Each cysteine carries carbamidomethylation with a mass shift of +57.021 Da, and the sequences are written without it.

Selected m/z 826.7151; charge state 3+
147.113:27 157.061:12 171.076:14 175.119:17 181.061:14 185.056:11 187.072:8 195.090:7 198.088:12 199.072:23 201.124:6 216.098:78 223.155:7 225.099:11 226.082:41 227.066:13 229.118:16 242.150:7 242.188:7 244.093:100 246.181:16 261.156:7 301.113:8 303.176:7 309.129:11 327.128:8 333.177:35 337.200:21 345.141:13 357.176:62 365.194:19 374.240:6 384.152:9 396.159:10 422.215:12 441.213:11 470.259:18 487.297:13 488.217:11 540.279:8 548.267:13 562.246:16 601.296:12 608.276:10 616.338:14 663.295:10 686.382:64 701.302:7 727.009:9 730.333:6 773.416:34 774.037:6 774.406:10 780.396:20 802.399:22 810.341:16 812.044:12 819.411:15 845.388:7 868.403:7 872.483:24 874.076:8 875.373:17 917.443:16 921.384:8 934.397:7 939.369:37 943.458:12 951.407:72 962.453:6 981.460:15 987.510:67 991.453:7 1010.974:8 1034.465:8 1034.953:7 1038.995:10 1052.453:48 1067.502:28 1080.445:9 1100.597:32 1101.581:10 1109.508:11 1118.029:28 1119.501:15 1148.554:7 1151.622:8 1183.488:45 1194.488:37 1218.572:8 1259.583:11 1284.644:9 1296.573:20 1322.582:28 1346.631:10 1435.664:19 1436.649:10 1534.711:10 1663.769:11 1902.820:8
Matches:
#1 NETGGGEGIEVLKNEPYENDGEK, probability 99%
Formula: C103H160N28O43
Monoisotopic mass: 2477.1194 Da
Intensity explained: 35%
Protein's organism: Rattus norvegicus
Peak annotations: 147.113 y1, 333.177 y3, 562.246 y5, 951.407 y8, 1080.445 y9, 1194.488 y10, 1322.582 y11, 1435.664 y12, 1663.769 y14, 917.443 y16(2+), 1038.995 y19(2+), 1067.502 y20(2+), 1118.029 y21(2+), 244.093 b2, 345.141 b3, 1284.644 b13, 1109.508 y21-NH3(2+), 226.082 b2-H2O, 227.066 b2-NH3, 327.128 b3-H2O, 384.152 b4-H2O, 216.098 a2, 301.113 internal GGGE
Probable second peptide in the scan: IDQLMIEM(ox)DGTENK (2+, m/z 826.88): 229.118 b2, 261.156 y2, 357.176 b3, 470.259 b4, 548.267 y5, 601.296 b5, 663.295 y6, 939.369 y8, 1052.453 y9, 1183.488 y10, 1296.573 y11

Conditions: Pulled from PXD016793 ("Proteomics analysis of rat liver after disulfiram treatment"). The analysed material came from Rattus norvegicus. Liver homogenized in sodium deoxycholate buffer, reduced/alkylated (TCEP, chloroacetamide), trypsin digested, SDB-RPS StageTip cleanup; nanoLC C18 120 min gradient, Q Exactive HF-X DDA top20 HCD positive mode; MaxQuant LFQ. Sample details: strain: Sprague-Dawley; material: liver; treatment: none (standard diet alone); dose: 0 mg/kg body weight; medium: standard diet; time: 12 weeks. The protein sample was treated with trypsin for digestion. Precursors were fragmented using HCD.